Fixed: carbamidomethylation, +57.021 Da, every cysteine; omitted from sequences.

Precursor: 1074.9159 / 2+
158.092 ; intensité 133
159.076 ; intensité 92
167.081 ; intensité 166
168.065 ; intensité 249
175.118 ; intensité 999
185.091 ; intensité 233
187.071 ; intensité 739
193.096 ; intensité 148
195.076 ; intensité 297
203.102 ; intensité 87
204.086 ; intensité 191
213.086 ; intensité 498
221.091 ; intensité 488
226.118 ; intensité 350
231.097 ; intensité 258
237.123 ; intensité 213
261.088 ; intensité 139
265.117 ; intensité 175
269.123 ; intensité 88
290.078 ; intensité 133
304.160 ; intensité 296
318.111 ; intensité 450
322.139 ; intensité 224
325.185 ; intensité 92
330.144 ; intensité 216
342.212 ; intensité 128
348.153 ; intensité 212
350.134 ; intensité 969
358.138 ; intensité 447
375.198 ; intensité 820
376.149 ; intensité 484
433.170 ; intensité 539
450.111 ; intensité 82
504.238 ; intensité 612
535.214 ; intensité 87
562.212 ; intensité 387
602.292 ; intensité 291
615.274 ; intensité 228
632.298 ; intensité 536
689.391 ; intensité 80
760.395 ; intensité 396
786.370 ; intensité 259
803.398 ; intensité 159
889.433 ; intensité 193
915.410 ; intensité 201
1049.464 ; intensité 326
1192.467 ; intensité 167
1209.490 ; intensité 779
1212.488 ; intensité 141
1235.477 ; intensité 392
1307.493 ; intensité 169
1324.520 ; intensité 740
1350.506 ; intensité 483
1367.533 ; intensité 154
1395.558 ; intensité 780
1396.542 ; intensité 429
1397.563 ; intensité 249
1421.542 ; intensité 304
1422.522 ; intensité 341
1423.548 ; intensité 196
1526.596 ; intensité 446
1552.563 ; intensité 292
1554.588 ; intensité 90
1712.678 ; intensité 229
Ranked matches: unknown
Precursor neutral mass: 2147.817 Da

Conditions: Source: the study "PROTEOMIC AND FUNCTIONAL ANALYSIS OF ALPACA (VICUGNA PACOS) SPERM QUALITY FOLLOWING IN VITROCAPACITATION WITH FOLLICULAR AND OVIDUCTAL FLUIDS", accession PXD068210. In terms of species, the sample is from Vicugna pacos. Sample details: material: follicular fluid; time: preovulatory (7-9 mm follicles). The digestion used trypsin. Fragmentation by HCD; spectra measured on Q Exactive.